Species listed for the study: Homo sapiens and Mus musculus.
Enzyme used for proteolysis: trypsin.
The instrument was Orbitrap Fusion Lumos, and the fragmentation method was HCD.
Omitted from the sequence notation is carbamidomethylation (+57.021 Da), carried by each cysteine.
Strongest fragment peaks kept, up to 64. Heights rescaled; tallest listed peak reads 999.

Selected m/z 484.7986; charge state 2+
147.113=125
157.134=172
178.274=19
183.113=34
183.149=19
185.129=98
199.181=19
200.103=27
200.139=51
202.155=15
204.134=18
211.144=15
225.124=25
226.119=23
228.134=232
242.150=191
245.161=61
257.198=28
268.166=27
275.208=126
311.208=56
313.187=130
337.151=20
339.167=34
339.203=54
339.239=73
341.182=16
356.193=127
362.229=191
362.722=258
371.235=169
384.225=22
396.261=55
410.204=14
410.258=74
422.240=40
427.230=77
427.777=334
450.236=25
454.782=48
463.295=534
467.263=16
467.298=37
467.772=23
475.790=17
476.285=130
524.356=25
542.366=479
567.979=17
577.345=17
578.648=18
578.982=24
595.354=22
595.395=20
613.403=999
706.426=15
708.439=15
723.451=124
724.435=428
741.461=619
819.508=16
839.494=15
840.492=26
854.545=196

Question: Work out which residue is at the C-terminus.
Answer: K, that is, lysine.

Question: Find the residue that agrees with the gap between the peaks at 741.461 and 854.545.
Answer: Delta = 113.084; match: leucine or isoleucine (L/I) (residue mass 113.084).

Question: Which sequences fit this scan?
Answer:
  (+43.01)-ALQAGPLKK - 85%

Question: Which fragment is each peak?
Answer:
147.11 y1
183.15 int. PL-CO
200.10 int. QA
200.14 a2
211.14 int. PL
226.12 int. AGP
228.13 b2
242.15 int. LQ
257.20 y2-H2O
268.17 int. GPL
275.21 y2
313.19 int. LQA
339.17 b3-NH3
339.20 int. AGPL
339.24 int. PLK
356.19 b3
362.72 y7-NH3 2+
371.24 y7 2+
396.26 int. GPLK
410.20 b4-NH3
427.23 b4
427.78 y8 2+
475.79 precursor-H2O 2+
476.29 precursor-NH3 2+
542.37 y5
613.40 y6
724.44 y7-NH3
741.46 y7
854.55 y8

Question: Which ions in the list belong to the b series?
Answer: b2, b3 and b4.

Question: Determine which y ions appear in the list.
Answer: y1, y2, y5, y6, y7 and y8.

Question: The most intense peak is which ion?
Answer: The signal at m/z 613.403 corresponds to y6, namely the last 6 residues (AGPLKK), charge 1+.